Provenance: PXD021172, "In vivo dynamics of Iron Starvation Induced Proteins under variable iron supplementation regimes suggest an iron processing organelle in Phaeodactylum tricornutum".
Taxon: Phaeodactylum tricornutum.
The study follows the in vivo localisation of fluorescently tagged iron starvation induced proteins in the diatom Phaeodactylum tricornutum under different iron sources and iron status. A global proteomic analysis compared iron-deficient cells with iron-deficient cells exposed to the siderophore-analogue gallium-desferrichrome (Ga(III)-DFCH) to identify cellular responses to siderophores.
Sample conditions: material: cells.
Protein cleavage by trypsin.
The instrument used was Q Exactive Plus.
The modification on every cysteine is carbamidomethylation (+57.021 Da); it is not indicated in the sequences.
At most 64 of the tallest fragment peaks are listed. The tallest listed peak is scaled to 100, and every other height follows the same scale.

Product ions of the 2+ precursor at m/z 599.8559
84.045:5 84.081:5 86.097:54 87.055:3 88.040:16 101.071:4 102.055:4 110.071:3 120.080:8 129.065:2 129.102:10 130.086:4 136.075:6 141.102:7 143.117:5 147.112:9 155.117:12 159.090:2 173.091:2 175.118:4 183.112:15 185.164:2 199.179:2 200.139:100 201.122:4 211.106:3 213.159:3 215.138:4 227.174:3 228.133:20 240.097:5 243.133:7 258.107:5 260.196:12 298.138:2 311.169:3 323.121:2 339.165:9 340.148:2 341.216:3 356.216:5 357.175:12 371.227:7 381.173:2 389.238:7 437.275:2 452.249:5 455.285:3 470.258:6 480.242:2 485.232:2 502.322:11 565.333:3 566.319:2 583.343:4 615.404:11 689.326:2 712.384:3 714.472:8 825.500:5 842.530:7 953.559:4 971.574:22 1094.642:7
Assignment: NIEQVLLELK [99%]
Chemical formula: C54H95N13O17
Calculated monoisotopic mass: 1197.6969 Da
Error: +0.3 ppm
Share of listed intensity explained: 76%
Bond coverage: 8 of 9
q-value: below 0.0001
Protein: Beta-adaptin appendage C-terminal subdomain domain-containing protein (PtAP1/2beta, B7S4C6)
Species: Phaeodactylum tricornutum
Order taken from the database: N1-I2
Ions assigned: Imm-E-H2O at 84.045, Imm-K-NH3 at 84.081, Imm-L/I at 86.097, a1 at 87.055, Imm-Q at 101.071, Imm-E at 102.055, y1-H2O at 129.102, y1-NH3 at 130.086, y1 at 147.112, int(VL-CO) at 185.164, int(LL-CO) at 199.179, a2 at 200.139, b2-NH3 at 211.106, int(VL) at 213.159, int(IE-CO) at 215.138, int(LL) at 227.174, b2 at 228.133, int(EQ-H2O) at 240.097, int(IE) at 243.133, int(EQ) at 258.107, y2 at 260.196, b3-H2O at 339.165, b3-NH3 at 340.148, int(QVL) at 341.216, int(LLE) at 356.216, b3 at 357.175, y3-H2O at 371.227, y3 at 389.238, int(VLLE) at 455.285, int(IEQV) at 470.258, b4 at 485.232, y4 at 502.322, y5 at 615.404, y6 at 714.472, y7-NH3 at 825.500, y7 at 842.530, y8-H2O at 953.559, y8 at 971.574